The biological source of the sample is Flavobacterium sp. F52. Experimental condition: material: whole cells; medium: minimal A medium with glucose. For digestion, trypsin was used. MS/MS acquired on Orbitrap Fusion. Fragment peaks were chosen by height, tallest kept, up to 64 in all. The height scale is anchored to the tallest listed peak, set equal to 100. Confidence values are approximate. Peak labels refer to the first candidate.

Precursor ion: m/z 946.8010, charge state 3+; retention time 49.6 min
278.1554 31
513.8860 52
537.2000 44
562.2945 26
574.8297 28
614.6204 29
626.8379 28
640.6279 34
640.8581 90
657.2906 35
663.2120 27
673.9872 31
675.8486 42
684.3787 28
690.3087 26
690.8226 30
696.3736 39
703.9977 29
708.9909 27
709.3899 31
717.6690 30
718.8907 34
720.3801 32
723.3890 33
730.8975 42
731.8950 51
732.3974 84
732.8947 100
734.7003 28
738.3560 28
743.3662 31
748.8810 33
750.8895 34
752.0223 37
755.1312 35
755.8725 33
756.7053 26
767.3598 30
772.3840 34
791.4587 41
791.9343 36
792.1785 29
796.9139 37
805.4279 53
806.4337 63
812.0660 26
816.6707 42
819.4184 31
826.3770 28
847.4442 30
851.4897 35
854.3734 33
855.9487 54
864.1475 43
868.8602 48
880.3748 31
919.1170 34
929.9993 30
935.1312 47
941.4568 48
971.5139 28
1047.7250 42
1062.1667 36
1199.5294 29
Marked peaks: 278.1554 y2 +MK, 880.3748 y7, 574.8297 b11++, 696.3736 b13++ +DQ, 731.8950 b14++ +A, 805.4279 b15++ +F, 855.9487 b16++ +T, 723.3890 b14-NH3++, 796.9139 b15-NH3++, 847.4442 b16-NH3++, 971.5139 b18-NH3++, 732.3974 b14++ isotope, 732.8947 b14++ 2nd isotope
Assignment: IIEVHIGTLTADQAFTFTDWTAEMK - very likely, 90%
Molecular formula: C129H196N30O40S
Calculated mass: 2837.3946 Da
Matched intensity: 25%
Cleavages seen: 7 of 24
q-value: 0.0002
Observed mass: 2837.381 Da
Order taken from the database: I1-A11, D12-Q13, F17-T18, D19-E23, M24-K25